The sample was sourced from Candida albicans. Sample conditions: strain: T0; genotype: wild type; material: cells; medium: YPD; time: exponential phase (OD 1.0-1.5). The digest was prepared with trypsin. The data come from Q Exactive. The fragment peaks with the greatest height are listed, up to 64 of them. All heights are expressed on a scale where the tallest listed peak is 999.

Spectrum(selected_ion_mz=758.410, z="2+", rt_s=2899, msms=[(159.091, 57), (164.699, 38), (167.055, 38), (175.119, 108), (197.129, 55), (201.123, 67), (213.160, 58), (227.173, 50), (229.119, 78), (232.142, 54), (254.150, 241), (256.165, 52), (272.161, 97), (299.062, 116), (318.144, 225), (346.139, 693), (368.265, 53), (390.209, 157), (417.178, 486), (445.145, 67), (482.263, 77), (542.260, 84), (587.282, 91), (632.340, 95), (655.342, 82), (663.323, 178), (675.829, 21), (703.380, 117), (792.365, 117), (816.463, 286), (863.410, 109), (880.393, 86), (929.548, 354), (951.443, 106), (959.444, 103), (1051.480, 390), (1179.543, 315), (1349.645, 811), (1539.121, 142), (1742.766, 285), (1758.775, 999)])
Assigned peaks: y1 at 175.119 | y6 at 632.340 | y7 at 703.380 | y8 at 816.463 | y9 at 929.548 | b6 at 587.282
Putative peptide: SGQSNLLLATDVAAR [0.90]
Modifications: none
Share of listed intensity explained: 14%
Cleavages seen: 5 of 14
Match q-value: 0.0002
Measured neutral mass: 1514.805 Da